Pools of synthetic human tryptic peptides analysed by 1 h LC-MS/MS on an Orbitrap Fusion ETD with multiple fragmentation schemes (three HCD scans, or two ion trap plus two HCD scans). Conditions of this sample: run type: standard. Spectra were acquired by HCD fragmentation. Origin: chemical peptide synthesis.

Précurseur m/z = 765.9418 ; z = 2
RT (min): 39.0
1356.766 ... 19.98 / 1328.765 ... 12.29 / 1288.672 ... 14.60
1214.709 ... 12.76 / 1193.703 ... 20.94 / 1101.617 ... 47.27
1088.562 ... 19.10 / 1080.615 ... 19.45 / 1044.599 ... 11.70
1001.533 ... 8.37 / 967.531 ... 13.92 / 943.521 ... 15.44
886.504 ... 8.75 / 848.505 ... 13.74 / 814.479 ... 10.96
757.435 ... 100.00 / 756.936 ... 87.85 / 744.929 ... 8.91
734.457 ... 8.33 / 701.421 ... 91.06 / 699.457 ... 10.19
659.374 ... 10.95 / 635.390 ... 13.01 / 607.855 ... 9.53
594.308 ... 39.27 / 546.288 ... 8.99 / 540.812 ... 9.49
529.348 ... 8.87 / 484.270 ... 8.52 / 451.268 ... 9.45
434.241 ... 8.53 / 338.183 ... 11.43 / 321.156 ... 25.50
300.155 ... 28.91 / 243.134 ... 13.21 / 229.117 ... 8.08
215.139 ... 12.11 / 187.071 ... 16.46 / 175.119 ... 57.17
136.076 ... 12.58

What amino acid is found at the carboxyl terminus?
Arginine [R].

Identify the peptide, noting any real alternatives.
* EGLLGGRNVALLYR: 99%

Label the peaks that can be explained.
| m/z | ion |
|---|---|
| 175.12 | y1 |
| 338.18 | y2 |
| 451.27 | y3 |
| 635.39 | y5 |
| 734.46 | y6 |
| 848.51 | y7 |
| 701.42 | y13^2 |
| 187.07 | b2 |
| 300.16 | b3 |
| 967.53 | b10 |
| 484.27 | b10^2 |
| 1080.62 | b11 |
| 540.81 | b11^2 |
| 1193.70 | b12 |
| 1356.77 | b13 |
| 321.16 | y2-17 |
| 434.24 | y3-17 |
| 1044.60 | y9-17 |
| 1101.62 | y10-17 |
| 1214.71 | y11-17 |
| 607.86 | y11-17^2 |
| 1328.77 | a13 |
| 756.94 | parent-18^2 |
| 757.44 | parent-17^2 |
| 136.08 | Imm-Y |